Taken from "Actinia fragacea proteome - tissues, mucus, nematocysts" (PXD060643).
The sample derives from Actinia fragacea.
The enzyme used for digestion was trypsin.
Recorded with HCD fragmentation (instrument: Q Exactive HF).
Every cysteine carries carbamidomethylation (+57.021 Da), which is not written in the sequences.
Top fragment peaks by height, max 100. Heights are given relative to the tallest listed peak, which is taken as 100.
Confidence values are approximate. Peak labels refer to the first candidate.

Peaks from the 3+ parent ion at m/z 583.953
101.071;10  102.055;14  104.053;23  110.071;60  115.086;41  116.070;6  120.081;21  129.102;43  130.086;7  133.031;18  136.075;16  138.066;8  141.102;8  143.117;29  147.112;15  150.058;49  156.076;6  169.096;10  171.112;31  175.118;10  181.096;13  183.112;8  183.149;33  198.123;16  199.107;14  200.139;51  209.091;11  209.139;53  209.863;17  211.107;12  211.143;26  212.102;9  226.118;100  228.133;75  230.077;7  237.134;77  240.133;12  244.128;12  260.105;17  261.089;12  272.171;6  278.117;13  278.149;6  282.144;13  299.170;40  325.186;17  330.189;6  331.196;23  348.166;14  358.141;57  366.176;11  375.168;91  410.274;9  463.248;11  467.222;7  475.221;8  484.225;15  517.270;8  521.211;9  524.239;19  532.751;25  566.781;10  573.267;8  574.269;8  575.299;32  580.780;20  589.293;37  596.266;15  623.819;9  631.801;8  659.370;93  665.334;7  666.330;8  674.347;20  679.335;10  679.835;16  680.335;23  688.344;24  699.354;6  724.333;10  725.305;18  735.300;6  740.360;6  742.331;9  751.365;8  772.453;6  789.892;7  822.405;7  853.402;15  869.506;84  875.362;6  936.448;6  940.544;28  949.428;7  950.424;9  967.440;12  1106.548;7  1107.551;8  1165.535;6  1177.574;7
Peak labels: y(1) +M at 150.058, y(2) +Q at 278.117, y(3) +P at 375.168, y(5) +PT at 573.267, b(2) +HV at 237.134, b(3) +E at 366.176, b(4) +T at 467.222, b(5) +E at 596.266, b(6) +E at 725.305, b(7) +K at 853.402, b(8) +N at 967.440, b(8)++ at 484.225, b(9)++ +P at 532.751, b(10) +L at 1177.574, b(10)++ at 589.293, b(12)++ +PT at 688.344, y(2)-H2O at 260.105, y(2)-NH3 at 261.089, y(3)-NH3 at 358.141, b(3)-H2O at 348.166, b(8)-H2O at 949.428, b(8)-NH3 at 950.424, b(8)-H2O++ at 475.221, b(9)-NH3++ at 524.239, b(10)-NH3++ at 580.780, b(12)-H2O++ at 679.335, b(12)-NH3++ at 679.835, a(2) at 209.139, int NPL at 325.186, Imm-Q at 101.071, Imm-E at 102.055, Imm-M at 104.053, Imm-H at 110.071, b(12)-NH3++ 13C at 680.335
Peptide call: HVETEEKNPLPTPQM (0.99)
Molecular formula: C75H120N20O26S; Calculated mass: 1748.8403 Da; Share of listed intensity explained: 40%; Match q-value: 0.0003; Source protein: Microtubule-associated protein futsch-like (LOC116298974, A0A6P8ICI1); Neutral mass: 1748.837 Da